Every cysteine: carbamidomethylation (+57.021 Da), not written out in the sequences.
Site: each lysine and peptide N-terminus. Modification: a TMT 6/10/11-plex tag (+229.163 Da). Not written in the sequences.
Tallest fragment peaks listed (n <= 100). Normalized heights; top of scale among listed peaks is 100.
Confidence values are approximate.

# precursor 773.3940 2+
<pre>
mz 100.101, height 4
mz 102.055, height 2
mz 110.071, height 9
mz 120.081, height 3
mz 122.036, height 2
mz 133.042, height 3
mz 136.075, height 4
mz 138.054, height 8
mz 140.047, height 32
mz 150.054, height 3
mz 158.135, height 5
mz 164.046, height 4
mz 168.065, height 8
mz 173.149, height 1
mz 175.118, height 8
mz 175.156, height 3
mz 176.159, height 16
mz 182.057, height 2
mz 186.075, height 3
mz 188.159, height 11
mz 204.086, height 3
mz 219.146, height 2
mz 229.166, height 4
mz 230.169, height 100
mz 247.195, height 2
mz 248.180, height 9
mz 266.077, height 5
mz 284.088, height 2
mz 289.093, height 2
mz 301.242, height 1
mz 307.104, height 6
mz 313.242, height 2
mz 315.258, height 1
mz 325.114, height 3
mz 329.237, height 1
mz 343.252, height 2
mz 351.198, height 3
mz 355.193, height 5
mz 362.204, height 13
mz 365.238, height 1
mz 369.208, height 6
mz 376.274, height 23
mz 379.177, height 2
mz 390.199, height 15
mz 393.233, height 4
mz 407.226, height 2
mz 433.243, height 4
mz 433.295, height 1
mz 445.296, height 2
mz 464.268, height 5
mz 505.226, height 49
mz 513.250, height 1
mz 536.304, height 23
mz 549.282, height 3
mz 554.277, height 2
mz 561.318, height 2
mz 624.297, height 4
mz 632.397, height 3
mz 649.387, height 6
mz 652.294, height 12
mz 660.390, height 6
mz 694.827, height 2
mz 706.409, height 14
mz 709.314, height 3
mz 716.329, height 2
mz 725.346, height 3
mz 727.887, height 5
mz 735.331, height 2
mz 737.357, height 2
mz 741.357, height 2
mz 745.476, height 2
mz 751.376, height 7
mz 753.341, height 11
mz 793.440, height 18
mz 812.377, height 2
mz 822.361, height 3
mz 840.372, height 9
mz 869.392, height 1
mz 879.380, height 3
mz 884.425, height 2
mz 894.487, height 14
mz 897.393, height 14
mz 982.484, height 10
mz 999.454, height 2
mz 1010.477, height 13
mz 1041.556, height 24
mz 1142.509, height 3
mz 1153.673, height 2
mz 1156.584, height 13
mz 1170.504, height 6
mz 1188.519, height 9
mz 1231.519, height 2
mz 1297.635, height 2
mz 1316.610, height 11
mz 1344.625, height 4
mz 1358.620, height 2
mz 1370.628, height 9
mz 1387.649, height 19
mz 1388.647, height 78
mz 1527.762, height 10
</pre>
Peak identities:
| m/z | ion |
|---|---|
| 376.274 | y1 |
| 536.304 | y2 |
| 649.387 | y3 |
| 706.409 | y4 |
| 793.440 | y5 |
| 894.487 | y6 |
| 1041.556 | y7 |
| 1156.584 | y8 |
| 390.199 | b1 |
| 505.226 | b2 |
| 652.294 | b3 |
| 753.341 | b4 |
| 840.372 | b5 |
| 897.393 | b6 |
| 1010.477 | b7 |
| 1170.504 | b8 |
| 735.331 | b4-H2O |
| 822.361 | b5-H2O |
| 879.380 | b6-H2O |
| 362.204 | a1 |
| 624.297 | a3 |
| 725.346 | a4 |
| 812.377 | a5 |
| 982.484 | a7 |
| 1142.509 | a8 |
| 120.081 | imm F |
| 133.042 | imm C(cam) |
| 230.169 | intact tag |
Matches:
* CDFTSGLCK - 99%
Mods: only the fixed ones | Chemical formula: C60[13C]8H110N14[15N]2O20S2 | Precursor mass error: +0.1 ppm | Explained intensity: 51% | Backbone bonds with an ion: 8 of 8 | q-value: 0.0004 | Source protein: MAM and LDL-receptor class A domain-containing protein (NEMVEDRAFT_v1g239043, A7RL31) | Residues: 2582-2590 | Observed mass: 1544.773 Da

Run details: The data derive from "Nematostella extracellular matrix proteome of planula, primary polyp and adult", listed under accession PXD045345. Origin (species): Nematostella vectensis. Recorded for this sample: material: decellularized mesoglea (extracellular matrix). The protein sample was treated with trypsin for digestion. The mass spectrometer was Q Exactive.